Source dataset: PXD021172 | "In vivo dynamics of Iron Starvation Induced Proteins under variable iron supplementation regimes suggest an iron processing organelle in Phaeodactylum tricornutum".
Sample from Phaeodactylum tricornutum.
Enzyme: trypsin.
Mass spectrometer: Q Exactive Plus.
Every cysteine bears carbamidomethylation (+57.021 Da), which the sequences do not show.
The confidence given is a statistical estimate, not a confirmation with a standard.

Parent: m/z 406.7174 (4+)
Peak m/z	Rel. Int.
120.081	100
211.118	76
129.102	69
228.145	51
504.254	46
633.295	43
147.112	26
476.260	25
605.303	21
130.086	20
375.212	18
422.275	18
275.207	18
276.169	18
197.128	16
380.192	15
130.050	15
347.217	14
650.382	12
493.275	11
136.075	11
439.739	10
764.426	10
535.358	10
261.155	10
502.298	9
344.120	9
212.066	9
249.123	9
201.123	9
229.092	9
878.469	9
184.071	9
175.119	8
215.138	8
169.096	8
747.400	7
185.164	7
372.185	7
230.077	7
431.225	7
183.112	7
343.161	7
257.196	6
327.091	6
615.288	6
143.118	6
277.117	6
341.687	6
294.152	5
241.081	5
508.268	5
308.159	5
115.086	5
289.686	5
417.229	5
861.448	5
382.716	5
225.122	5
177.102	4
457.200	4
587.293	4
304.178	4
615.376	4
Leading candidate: ARFEELNNDLFKK, high, 99%
Modifications: none
Calculated mass: 1622.8417 Da
Organism: Phaeodactylum tricornutum
Stretches of unproven order: A1-R2
Peak identities: 120.081 immonium F | 129.102 y(1)-H2O+ | 130.086 y(1)-NH3+ | 147.112 y(1)+ | 211.118 b(2)-NH3+ | 228.145 b(2)+ | 229.092 int(NN) | 230.077 int(ND) | 249.123 int(FE-CO) | 257.196 y(2)-H2O+ | 275.207 y(2)+ | 276.169 int(FK) | 277.117 int(FE) | 304.178 int(RF) | 343.161 int(NDL) | 344.120 int(NND) | 347.217 a(3)+ | 375.212 b(3)+ | 382.716 y(6)++ | 422.275 y(3)+ | 431.225 y(7)-NH3++ | 439.739 y(7)++ | 457.200 int(LNND) | 476.260 a(4)+ | 504.254 b(4)+ | 535.358 y(4)+ | 605.303 a(5)+ | 615.288 b(5)-H2O+ | 633.295 b(5)+ | 650.382 y(5)+ | 747.400 y(6)-NH3+ | 764.426 y(6)+ | 861.448 y(7)-NH3+ | 878.469 y(7)+